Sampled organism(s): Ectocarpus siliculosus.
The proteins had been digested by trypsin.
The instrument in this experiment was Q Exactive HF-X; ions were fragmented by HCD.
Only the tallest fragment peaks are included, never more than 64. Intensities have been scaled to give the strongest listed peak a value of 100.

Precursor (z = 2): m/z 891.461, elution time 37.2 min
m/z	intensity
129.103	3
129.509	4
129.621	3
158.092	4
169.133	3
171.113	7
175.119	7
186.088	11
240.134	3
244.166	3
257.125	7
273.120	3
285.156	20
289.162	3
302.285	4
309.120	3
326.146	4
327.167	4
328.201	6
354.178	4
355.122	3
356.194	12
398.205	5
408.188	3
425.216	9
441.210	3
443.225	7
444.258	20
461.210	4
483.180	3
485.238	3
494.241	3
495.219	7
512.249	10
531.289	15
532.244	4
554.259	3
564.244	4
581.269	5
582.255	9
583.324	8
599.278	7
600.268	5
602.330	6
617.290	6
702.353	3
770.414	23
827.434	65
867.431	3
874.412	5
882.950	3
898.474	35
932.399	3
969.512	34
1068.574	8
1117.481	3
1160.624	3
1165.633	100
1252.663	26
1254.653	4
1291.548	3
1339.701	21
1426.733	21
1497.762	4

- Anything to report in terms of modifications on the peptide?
  No, none.

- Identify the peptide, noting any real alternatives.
  VANASSSPVAAGPAASPATR, 99%

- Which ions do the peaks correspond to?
  - y1-NH3, 158.09
- b2, 171.11
- y1, 175.12
- internal-AN, 186.09
- internal-PAA, 240.13
- internal-ANA, 257.13
- internal-NAS, 273.12
- b3, 285.16
- internal-PAAS, 327.17
- b4, 356.19
- b5-H2O, 425.22
- b5, 443.23
- y4, 444.26
- b6-H2O, 512.25
- y5, 531.29
- y13²⁺, 583.32
- b7-H2O, 599.28
- b7-NH3, 600.27
- y6, 602.33
- b7, 617.29
- y8, 770.41
- y9, 827.43
- b10-NH3, 867.43
- p-NH3²⁺, 882.95
- y10, 898.47
- y11, 969.51
- y12, 1068.57
- y13, 1165.63
- y14, 1252.66
- y15, 1339.70
- y16, 1426.73
- y17, 1497.76

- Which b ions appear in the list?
  b2, b3, b4, b5 and b7.

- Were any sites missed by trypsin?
  There are none.

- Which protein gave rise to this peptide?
  Uncharacterized protein (Esi_0103_0028, D8LCF3), residues 198 to 217.